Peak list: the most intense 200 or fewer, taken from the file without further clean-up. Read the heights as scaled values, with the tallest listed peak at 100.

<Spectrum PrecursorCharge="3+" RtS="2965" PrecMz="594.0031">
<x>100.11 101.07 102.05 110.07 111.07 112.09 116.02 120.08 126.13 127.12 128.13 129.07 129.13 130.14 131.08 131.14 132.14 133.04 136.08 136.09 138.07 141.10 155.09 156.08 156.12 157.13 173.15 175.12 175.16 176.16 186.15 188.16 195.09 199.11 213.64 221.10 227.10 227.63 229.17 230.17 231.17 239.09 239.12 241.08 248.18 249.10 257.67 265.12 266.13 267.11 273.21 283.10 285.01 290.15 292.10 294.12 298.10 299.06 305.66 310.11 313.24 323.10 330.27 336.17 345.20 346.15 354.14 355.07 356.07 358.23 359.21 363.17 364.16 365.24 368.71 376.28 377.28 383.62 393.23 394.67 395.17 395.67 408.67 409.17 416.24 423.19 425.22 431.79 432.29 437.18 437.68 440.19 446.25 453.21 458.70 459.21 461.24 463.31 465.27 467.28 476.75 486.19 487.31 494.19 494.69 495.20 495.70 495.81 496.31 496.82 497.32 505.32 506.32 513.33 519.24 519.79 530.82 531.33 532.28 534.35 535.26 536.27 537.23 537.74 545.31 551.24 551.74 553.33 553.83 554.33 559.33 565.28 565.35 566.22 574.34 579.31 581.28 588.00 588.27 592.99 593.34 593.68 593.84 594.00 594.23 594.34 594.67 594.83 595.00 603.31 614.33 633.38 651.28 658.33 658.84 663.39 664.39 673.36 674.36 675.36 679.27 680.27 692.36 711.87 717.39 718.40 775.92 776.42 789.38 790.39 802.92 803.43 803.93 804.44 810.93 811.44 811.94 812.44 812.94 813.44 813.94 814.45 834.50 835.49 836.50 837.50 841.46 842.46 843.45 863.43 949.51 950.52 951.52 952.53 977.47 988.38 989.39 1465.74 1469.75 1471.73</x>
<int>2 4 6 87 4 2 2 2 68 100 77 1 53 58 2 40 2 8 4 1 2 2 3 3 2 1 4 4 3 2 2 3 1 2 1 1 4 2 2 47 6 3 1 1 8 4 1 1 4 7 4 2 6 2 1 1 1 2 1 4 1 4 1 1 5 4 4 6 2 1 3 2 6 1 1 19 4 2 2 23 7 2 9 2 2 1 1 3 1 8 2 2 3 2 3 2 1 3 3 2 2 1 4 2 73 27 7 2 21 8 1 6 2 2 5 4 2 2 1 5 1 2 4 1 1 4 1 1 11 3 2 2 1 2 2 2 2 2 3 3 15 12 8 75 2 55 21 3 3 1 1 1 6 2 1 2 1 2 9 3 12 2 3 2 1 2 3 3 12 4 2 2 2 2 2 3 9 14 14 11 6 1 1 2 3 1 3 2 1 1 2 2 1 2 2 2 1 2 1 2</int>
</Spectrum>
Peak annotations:
y1 +K(+229.16) 376.28
y2 +E 505.32
y3(2+) +K(+229.16) 431.79
y4(2+) +E 496.31
y5(2+) +N(+0.98) 553.83
y8(2+) +TLD 718.40
b1 +(+229.16)-D 345.20
b2 +T 446.25
b3 +L 559.33
b4 +D 674.36
b5 +N(+0.98) 789.38
y2-18 487.31
y5-17(2+) 545.31
precursor-18(3+) 588.00
precursor(3+) 594.00
E immonium 102.05
whole tag 230.17
reporter ion 126.13
reporter ion 127.12
reporter ion 128.13
reporter ion 129.13
reporter ion 130.14
reporter ion 131.14
reporter ion iso1 132.14
whole tag iso1 231.17
y1 iso1 377.28
y3(2+) iso1 432.29
y4(2+) iso1 496.82
y4(2+) iso2 497.32
y2 iso1 506.32
y5(2+) iso1 554.33
precursor(3+) iso1 594.34
precursor(3+) iso2 594.67
precursor(3+) iso3 595.00
b4 iso1 675.36
b5 iso1 790.39
Rank 1: (+229.16)-DTLDN(+0.98)EK(+229.16)EK(+229.16) [very strong]
Mass error: +0.2 ppm; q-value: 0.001; Residues the ladder does not order: none

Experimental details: The sample was taken from Canis lupus. Experimental condition: material: serum. The digesting enzyme was trypsin. Mass spectrometer: Q Exactive.